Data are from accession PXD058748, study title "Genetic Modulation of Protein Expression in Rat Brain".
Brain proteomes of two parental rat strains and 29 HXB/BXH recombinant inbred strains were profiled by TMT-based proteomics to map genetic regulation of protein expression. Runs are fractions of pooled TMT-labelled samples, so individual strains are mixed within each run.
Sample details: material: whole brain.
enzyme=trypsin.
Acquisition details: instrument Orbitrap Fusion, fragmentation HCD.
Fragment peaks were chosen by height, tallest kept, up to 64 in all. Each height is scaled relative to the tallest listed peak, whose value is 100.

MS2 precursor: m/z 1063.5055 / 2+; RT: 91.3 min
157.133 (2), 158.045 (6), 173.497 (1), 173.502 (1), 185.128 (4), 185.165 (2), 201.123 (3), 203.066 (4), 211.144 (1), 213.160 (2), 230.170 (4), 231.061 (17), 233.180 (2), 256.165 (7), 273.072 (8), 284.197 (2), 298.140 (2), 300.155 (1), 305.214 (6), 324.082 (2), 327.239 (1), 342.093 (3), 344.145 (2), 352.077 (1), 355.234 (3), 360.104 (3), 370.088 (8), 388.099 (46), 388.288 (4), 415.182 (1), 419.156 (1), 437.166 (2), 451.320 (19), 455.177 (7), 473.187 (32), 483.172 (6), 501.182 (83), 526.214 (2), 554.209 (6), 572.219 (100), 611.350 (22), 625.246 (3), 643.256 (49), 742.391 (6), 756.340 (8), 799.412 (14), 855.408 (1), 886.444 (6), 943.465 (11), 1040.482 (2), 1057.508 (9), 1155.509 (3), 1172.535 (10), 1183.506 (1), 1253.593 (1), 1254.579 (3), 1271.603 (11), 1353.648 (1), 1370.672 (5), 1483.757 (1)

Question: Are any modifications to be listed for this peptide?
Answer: Yes. On the peptide: acetylation on the N-terminus, carbamidomethylation on C16 and a TMTpro tag on K17.

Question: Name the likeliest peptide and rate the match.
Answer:
- (+42.01)-DDDIAALVVDNGSGMC(+57.02)K(+304.21) 0.99

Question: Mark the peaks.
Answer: [(451.320, "y(1)"), (611.350, "y(2)"), (742.391, "y(3)"), (799.412, "y(4)"), (886.444, "y(5)"), (943.465, "y(6)"), (1057.508, "y(7)"), (1172.535, "y(8)"), (1271.603, "y(9)"), (1370.672, "y(10)"), (1483.757, "y(11)"), (158.045, "b(1)"), (273.072, "b(2)"), (388.099, "b(3)"), (501.182, "b(4)"), (572.219, "b(5)"), (643.256, "b(6)"), (756.340, "b(7)"), (855.408, "b(8)"), (1040.482, "y(7)-NH3"), (1155.509, "y(8)-NH3"), (1253.593, "y(9)-H2O"), (1254.579, "y(9)-NH3"), (1353.648, "y(10)-NH3"), (370.088, "b(3)-H2O"), (483.172, "b(4)-H2O"), (554.209, "b(5)-H2O"), (625.246, "b(6)-H2O"), (360.104, "a(3)"), (473.187, "a(4)"), (157.133, "internal-IA-CO"), (185.128, "internal-IA"), (185.165, "internal-LV-CO"), (203.066, "internal-DD-CO"), (213.160, "internal-LV"), (231.061, "internal-DD"), (256.165, "internal-IAA"), (284.197, "internal-ALV"), (300.155, "internal-DIA"), (344.145, "internal-DDI"), (355.234, "internal-AALV"), (415.182, "internal-DDIA"), (305.214, "whole tag")]

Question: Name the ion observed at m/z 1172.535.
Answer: m/z 1172.535: y(8), the last 8 residues (DNGSGMCK), charge 1+.

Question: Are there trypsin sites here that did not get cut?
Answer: No.